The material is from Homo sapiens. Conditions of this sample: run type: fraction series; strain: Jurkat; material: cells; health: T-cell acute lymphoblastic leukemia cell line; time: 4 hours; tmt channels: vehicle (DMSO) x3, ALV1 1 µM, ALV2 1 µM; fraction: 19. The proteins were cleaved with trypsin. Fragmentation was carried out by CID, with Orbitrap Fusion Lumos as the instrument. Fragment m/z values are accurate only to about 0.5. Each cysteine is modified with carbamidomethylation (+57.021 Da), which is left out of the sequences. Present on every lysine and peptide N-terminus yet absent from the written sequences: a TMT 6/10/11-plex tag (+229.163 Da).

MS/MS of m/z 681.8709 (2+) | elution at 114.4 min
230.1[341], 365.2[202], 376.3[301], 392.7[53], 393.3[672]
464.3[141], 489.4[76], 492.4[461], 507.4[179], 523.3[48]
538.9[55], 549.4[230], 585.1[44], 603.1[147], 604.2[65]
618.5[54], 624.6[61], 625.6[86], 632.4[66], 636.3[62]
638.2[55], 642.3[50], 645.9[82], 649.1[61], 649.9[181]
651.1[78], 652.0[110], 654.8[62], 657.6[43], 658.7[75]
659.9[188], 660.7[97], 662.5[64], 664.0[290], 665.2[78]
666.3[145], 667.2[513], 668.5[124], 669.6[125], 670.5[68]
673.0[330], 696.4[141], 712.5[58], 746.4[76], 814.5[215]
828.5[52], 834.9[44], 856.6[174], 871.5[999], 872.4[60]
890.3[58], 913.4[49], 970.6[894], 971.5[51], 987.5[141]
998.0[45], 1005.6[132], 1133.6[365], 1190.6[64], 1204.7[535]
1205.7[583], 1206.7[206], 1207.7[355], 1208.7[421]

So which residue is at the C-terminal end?
Lysine, i.e. K.

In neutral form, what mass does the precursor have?
That works out to 1361.727 Da: (m/z − 1.00728) × 2.

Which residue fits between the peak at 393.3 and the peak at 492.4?
Gap: 99.1 | Match: valine (V) | Residue mass: 99.1

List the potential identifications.
  YVGFCMK - 0.99

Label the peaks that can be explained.
871.5 y5 | 970.6 y6 | 393.3 b1 | 667.2 y3 | 492.4 b2 | 673.0 p-H2O++ | 376.3 y1 | 549.4 b3 | 814.5 y4 | 365.2 a1 | 507.4 y2 | 856.6 b5 | 464.3 a2 | 987.5 b6 | 696.4 b4 | 668.5 a4 | 489.4 y2-H2O | 872.4 y5 13C | 828.5 a5 | 971.5 y6 13C

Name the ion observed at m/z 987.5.
The ion at m/z 987.5 is b6, corresponding to the first 6 residues (YVGFCM), charge 1+.

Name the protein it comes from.
Exonuclease 1 (EXO1, Q9UQ84), residues 55 to 61.

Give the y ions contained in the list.
y1, y2, y3, y4, y5 and y6.

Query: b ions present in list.
b1, b2, b3, b4, b5 and b6.